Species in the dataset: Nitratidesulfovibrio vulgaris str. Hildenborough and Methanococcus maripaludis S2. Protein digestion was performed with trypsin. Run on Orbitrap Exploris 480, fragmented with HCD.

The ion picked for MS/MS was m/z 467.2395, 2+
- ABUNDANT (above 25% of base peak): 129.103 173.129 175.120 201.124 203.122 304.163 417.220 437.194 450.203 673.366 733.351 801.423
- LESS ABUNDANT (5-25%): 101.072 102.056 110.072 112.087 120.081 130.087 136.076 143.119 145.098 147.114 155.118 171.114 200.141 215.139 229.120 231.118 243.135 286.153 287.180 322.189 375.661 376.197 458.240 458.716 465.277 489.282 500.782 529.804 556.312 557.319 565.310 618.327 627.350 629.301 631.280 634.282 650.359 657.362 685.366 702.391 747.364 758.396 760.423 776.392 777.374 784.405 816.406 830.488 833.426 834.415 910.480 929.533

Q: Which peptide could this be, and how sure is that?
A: TVDELSGGR
Posterior probability: 0.99

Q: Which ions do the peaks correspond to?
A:
175.120 y1
376.197 y4
489.282 y5
618.327 y6
733.351 y7
201.124 b2
173.129 a2
458.240 precursor-H2O++
102.056 immonium E
112.087 immonium R-NH3

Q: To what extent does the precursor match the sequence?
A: Calculated m/z 467.2354 implies an error of +8.7 ppm.

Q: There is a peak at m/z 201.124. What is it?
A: What appears at m/z 201.124 is b2, namely the first 2 residues (TV), charge 1+.

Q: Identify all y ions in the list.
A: y1, y4, y5, y6 and y7.

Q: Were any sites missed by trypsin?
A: No missed cleavages.